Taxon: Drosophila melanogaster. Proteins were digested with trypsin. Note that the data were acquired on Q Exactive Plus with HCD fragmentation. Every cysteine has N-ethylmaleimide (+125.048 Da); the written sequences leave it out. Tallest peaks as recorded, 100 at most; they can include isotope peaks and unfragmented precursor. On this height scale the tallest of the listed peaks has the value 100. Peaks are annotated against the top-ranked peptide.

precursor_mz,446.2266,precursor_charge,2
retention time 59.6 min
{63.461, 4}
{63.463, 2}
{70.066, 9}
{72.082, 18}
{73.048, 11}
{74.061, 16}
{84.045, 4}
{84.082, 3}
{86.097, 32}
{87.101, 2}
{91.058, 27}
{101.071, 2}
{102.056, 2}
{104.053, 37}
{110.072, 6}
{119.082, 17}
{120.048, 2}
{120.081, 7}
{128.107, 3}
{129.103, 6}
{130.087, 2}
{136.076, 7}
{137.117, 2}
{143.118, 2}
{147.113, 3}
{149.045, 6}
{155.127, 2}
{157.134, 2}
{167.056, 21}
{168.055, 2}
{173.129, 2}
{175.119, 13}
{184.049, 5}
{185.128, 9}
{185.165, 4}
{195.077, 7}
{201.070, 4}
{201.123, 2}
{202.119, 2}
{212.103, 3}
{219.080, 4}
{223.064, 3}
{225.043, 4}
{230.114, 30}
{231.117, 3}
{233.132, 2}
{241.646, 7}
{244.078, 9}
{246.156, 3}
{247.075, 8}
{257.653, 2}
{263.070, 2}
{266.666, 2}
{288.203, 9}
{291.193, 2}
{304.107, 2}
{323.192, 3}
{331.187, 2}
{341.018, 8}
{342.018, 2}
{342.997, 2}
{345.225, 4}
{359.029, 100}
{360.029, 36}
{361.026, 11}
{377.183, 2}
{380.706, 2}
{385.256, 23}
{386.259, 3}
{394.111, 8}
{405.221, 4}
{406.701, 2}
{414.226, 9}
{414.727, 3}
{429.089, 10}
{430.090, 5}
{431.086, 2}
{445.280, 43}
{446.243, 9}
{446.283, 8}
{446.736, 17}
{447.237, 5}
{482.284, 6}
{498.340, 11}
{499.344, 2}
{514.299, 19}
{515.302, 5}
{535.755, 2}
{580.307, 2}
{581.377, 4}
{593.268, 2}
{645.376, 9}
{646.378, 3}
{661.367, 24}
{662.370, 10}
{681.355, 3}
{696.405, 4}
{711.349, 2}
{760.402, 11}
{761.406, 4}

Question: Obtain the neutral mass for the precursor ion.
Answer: The m/z less the proton mass (1.00728), all multiplied by 2, is 890.439 Da.

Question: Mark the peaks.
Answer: y1 +R at 175.119; y2 +L at 288.203; y3 +P at 385.256; y4 +L at 498.340; y5 +M(ox) at 645.376; y5^2 at 323.192; y6 +D at 760.402; y6^2 at 380.706; b2 +MD at 247.075; b3 +M(ox) at 394.111; y5-CH4SO at 581.377; y5-CH4SO^2 at 291.193; y6-CH4SO at 696.405; a2 at 219.080; precursor-CH4SO^2 at 414.226; imm. P at 70.066; imm. L/I at 86.097; imm. M at 104.053; imm. L/I isotope at 87.101; y3 isotope at 386.259; precursor-CH4SO^2 isotope at 414.727; y4 isotope at 499.344; y5 isotope at 646.378; y6 isotope at 761.406

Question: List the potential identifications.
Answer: MDM(ox)LPLR
Probability: 99%

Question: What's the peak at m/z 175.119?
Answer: You are looking at y1 at m/z 175.119, which corresponds to the last residue (R), charge 1+.

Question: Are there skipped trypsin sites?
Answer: There are none.